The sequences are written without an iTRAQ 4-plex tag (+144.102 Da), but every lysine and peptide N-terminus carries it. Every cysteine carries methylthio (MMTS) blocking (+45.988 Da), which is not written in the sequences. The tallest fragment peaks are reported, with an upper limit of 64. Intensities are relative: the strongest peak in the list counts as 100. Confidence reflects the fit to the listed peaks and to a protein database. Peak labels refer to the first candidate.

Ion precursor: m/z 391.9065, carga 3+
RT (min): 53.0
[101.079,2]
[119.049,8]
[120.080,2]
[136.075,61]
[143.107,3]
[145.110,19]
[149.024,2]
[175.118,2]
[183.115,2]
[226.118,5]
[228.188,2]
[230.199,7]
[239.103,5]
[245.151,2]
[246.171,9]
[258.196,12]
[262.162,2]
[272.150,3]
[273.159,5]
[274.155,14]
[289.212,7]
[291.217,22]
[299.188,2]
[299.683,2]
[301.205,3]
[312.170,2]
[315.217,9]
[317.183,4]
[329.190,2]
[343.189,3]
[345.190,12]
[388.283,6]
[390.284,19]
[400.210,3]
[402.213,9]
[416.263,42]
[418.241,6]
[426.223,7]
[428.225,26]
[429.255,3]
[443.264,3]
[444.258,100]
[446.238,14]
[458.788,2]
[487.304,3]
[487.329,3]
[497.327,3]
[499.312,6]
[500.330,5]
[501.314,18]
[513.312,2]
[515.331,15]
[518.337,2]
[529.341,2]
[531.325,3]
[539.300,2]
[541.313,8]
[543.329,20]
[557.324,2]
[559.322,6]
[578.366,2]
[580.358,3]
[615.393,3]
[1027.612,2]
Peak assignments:
mz,ion
291.217,y1 +K
390.284,y2 +V
518.337,y3 +Q
615.393,y4 +P
274.155,b1 +E
345.190,b2 +A
446.238,b3 +T
559.322,b4 +L
500.330,y3-H2O
501.314,y3-NH3
299.683,y4-NH3++
428.225,b3-H2O
541.313,b4-H2O
418.241,a3
531.325,a4
145.110,whole tag
Top hit: EATLPQVK
Confidence: 0.99
Molecular formula: C47[13C]6H92N12[15N]2O15 | Monoisotopic mass: 1172.7009 Da | Error: -2.7 ppm

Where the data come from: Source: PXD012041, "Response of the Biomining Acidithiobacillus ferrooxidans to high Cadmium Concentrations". The material is from Acidithiobacillus ferrooxidans ATCC 53993. Recorded for this sample: strain: ATCC 53993; material: cells; itraq mix: control (114), adapted to 100 mM CdSO4 (115), 60 min shock in 75 mM CdSO4 (116). Protease: trypsin. Data were collected on TripleTOF 5600.